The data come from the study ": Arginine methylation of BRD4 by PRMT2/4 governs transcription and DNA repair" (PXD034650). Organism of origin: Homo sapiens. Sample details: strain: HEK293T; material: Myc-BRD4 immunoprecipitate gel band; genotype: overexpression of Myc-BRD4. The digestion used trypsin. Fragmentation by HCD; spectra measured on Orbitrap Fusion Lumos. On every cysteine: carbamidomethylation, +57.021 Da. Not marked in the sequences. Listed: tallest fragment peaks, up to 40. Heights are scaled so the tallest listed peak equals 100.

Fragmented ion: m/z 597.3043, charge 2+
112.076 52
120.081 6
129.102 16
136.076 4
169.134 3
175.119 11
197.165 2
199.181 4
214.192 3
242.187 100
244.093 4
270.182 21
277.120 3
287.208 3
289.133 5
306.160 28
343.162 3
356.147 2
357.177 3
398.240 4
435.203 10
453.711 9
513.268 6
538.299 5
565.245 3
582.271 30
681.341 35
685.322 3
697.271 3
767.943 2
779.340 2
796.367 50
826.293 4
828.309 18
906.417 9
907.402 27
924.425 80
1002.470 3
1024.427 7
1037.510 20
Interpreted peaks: y(1) +R (175.119), y(2) +M (306.160), y(3) +E (435.203), y(4) +F (582.271), y(5) +V (681.341), y(6) +D (796.367), y(7) +Q (924.425), y(8) +L (1037.510), b(2) +K(+27.99)L (270.182), b(3) +Q (398.240), b(4) +D (513.268), y(2)-NH3 (289.133), y(4)-NH3 (565.245), y(6)-NH3 (779.340), y(7)-H2O (906.417), y(7)-NH3 (907.402), y(7)-H2O(2+) (453.711), b(8)-NH3 (1002.470), a(1) (129.102), a(2) (242.187), int. QD (244.093), int. FE (277.120), int. QDV (343.162), int. LQD (357.177), F immonium (120.081)
ID: K(+27.99)LQDVFEMR
Confidence: 85%
Alternative assignments: (+27.99)-KLQDVFEMR, probability 5%
Localization is not certain.
PTMs: formylation on K1
Chemical formula: C52H84N14O16S
Monoisotopic mass: 1192.5910 Da
Error: +2.5 ppm
Intensity explained: 81%
Bonds covered: 8 of 8